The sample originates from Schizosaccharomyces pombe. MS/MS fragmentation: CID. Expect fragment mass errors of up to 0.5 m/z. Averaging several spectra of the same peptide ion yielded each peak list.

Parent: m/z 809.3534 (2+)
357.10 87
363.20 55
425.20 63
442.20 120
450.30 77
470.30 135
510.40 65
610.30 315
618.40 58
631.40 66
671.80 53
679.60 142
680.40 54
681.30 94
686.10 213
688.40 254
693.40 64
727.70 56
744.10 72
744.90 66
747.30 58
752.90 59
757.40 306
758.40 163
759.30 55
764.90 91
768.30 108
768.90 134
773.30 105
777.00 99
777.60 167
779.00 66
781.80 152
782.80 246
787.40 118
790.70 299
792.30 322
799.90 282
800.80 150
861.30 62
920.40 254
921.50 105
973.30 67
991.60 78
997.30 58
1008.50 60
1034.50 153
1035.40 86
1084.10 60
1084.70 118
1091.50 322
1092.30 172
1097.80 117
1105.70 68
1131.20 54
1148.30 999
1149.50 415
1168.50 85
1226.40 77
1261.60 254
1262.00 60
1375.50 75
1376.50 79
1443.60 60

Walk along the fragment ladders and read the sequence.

At charge 2+, a precursor m/z of 809.3534 gives a neutral mass of 1616.692 Da.

From a start of water plus a proton (19.018), the y ions read from the C-terminal end:
y? 363.20: +344.18 = a gap (residues unknown)
y? 450.30: +87.10 = S
y? 610.30: +160.00 = tentatively C + G, order unknown
y? 757.40: +147.10 = perhaps F, or M(+15.99)
y? 920.40: +163.00 = Y
y? 1034.50: +114.10 = N
y? 1091.50: +57.00 = G
y? 1148.30: +56.80 = G
y? 1261.60: +113.30 = L/I
y? 1375.50: +113.90 = N
Last y ion to MH+: 242.20 = tentatively E + L/I, or K/Q + N, order unknown

The b-ion series, read from the N-terminus, with a start of 1.007 (one proton):
b? 357.10: +356.09 = a gap (residues unknown)
b? 470.30: +113.20 = L/I
b? 1008.50: +538.20 = a gap (residues unknown)
b? 1168.50: +160.00 = tentatively C + G, order unknown
b? 1443.60: +275.10 = tentatively F + K/Q, or K/Q + M(+15.99), order unknown
The whole peptide (MH+ - H2O) lies 156.09 above the last b ion, matching R

The complement of y 363.20 lies 188.09 from b 1443.60: tentatively G + M, or S + T, order unknown

That gives <gap 242.20>NLGGNY<gap 147.10><gap 160.00>S<gap 188.09>R; these steps do not settle the rest. L = Leu or Ile.

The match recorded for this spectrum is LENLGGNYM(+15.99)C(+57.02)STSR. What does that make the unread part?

242.20 Da is LE, whose residues add up to 242.127.
147.10 Da is M(+15.99), whose residues add up to 147.035.
160.00 Da is C(+57.02), whose residues add up to 160.031.
188.09 Da is TS, whose residues add up to 188.080.
Total: 1616.692 Da calculated, 1616.692 Da from the precursor.

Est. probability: 99%
Interpreted peaks:
357.10 → b3
363.20 → y3
450.30 → y4
470.30 → b4
510.40 → b5-NH3
610.30 → y5
631.40 → y11^2
681.30 → b7-NH3
688.40 → y12^2
752.90 → y13^2
757.40 → y6
758.40 → y6+i
920.40 → y7
921.50 → y7+i
991.60 → b9-NH3
1008.50 → b9
1034.50 → y8
1035.40 → y8+i
1091.50 → y9
1092.30 → y9+i
1148.30 → y10
1149.50 → y10+i
1168.50 → b10
1261.60 → y11
1375.50 → y12
1376.50 → y12+i
1443.60 → b13